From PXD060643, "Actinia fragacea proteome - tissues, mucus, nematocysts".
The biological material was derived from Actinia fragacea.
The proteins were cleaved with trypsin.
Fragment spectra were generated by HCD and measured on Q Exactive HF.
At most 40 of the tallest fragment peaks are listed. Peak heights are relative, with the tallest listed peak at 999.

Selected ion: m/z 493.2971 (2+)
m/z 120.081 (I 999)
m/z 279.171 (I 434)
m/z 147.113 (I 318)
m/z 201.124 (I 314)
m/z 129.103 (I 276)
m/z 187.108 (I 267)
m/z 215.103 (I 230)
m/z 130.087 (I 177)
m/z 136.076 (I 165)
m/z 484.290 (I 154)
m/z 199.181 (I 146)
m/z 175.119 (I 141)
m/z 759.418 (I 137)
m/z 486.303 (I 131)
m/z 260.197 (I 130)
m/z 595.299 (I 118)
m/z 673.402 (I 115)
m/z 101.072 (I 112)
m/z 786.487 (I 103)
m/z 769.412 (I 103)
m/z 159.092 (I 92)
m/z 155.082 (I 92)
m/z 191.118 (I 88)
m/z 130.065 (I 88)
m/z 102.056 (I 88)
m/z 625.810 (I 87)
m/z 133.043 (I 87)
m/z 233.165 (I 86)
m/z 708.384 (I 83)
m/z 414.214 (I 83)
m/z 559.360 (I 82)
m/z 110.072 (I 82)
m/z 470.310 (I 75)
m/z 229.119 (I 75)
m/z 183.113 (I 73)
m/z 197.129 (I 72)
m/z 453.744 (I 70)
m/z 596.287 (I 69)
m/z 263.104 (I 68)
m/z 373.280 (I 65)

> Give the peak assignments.
147.113: y(1) +K, 260.197: y(2) +L, 373.280: y(3) +L, 559.360: y(4) +W, 673.402: y(5) +N, 786.487: y(6) +L, 129.103: y(1)-H2O, 130.087: y(1)-NH3, 595.299: b(5)-H2O, 596.287: b(5)-NH3, 708.384: b(6)-H2O, 101.072: a(1), 484.290: parent-H2O(2+), 414.214: LNW internal, 159.092: imm W

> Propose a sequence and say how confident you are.
QALNWLLK
Confidence: very strong, 99%

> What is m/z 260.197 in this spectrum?
m/z 260.197: y(2), the last 2 residues (LK), charge 1+.

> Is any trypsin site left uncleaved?
The peptide contains none.